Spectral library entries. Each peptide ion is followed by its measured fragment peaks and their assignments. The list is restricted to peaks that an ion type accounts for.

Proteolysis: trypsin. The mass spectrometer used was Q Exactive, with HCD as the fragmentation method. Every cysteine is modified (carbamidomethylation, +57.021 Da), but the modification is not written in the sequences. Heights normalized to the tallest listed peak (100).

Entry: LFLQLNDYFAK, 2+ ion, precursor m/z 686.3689
101.071	8	immonium Q
120.081	78	immonium F
129.102	12	y1-H2O
130.086	7	y1-NH3
136.075	20	immonium Y
147.113	13	y1
200.139	3	y2-H2O
201.123	4	y2-NH3
214.155	2	LQ-CO internal
218.150	12	y2
230.076	4	ND internal
233.164	100	a2
242.149	20	LQ internal
261.159	62	b2
343.161	6	LND internal
355.233	3	LQL internal
365.216	10	y3
374.242	6	b3
389.217	7	FLQ internal
393.139	9	NDY internal
490.743	6	y8-H2O²⁺
502.303	4	b4
528.279	14	y4
643.312	4	y5
757.346	17	y6
870.433	21	y7
981.458	14	y8-NH3
998.490	10	y8
1111.576	11	y9
ID confidence: near certain

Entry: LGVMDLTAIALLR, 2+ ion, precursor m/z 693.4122
104.054	15	immonium M
129.102	24	GV-CO internal
143.118	11	a2
157.098	6	GV internal
158.093	6	y1-NH3
171.112	42	b2
175.119	43	y1
185.129	17	AI internal
201.123	11	DL-CO internal
203.121	7	VM-CO internal
227.176	5	LL internal
229.117	8	DL internal
231.116	10	VM internal
247.073	10	MD internal
270.181	61	b3
286.174	7	LTA internal
288.205	16	y2
298.213	6	IAL internal
346.142	14	VMD internal
360.156	7	MDL internal
401.286	11	y3
403.163	5	GVMD internal
472.326	30	y4
516.253	6	b5
585.406	34	y5
656.442	50	y6
757.490	100	y7
870.577	49	y8
967.589	8	y9-H2O
985.601	62	y9
1116.639	53	y10
ID confidence: near certain

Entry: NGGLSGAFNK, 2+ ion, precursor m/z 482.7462
120.080	39	immonium F
129.102	51	y1-H2O
130.086	13	y1-NH3
144.076	22	a2
147.112	21	y1
155.044	20	b2-NH3
172.071	100	b2
212.066	20	b3-NH3
216.097	14	SGA internal
219.112	4	AF internal
229.092	66	b3
244.129	17	y2-NH3
261.155	42	y2
262.118	14	FN internal
408.223	17	y3
479.257	7	y4
536.280	26	y5
623.310	57	y6
736.393	7	y7
793.414	12	y8
850.434	8	y9
ID confidence: near certain

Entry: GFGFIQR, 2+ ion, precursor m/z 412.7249
101.071	2	immonium Q
112.087	2	immonium R-NH3
120.081	100	immonium F
158.092	3	y1-NH3
175.118	21	y1
177.102	97	a2
205.096	20	b2
242.149	4	IQ internal
262.118	5	b3
285.167	1	y2-H2O
286.150	9	y2-NH3
303.176	9	y2
318.180	2	GFI internal
399.233	3	y3-NH3
403.716	3	precursor-H2O²⁺
416.260	18	y3
563.326	8	y4
603.322	3	y5-NH3
620.349	59	y5
ID confidence: near certain